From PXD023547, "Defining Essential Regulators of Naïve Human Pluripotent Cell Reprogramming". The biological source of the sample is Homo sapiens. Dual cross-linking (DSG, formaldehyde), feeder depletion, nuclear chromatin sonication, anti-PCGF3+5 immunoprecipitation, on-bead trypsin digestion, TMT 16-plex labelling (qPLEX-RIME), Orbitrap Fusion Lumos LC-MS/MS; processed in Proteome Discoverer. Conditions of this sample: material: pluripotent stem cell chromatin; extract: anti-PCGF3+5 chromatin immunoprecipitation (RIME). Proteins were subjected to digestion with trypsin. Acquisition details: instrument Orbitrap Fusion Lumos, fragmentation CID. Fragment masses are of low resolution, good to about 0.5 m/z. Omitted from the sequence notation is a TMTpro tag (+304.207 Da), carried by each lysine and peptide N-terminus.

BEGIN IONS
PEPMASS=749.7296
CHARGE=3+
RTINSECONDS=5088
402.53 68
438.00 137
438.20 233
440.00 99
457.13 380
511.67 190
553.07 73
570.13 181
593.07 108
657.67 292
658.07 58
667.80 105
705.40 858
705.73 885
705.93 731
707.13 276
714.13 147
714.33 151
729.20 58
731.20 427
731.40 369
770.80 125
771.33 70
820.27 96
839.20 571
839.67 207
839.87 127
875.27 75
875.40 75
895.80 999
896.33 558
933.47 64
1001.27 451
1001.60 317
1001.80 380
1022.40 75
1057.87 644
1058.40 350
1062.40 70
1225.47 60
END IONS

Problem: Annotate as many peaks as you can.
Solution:
  457.13 y4
  570.13 y5 +L
  820.27 y7 +LH
  933.47 y8 +I
  1062.40 y9 +E
  1225.47 y10 +Y
  402.53 b4^2+
  875.27 b5 +A
  438.20 b5^2+
  1022.40 b6 +F
  511.67 b6^2+
  593.07 b7^2+ +Y
  657.67 b8^2+ +E
  714.33 b9^2+ +I
  839.20 b11^2+ +LH
  895.80 b12^2+ +L
  1001.27 b14^2+ +PN
  1057.87 b15^2+ +L
  440.00 y4-NH3
  553.07 y5-NH3
  705.40 b9-H2O^2+

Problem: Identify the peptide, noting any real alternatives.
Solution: EQQNAFYEILHLPNLN [99%]

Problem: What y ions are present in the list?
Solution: y4, y5, y7, y8, y9 and y10.

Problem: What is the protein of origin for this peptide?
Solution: Immunoglobulin G-binding protein A (spa, P38507, Staphylococcus aureus), residues 219 to 234.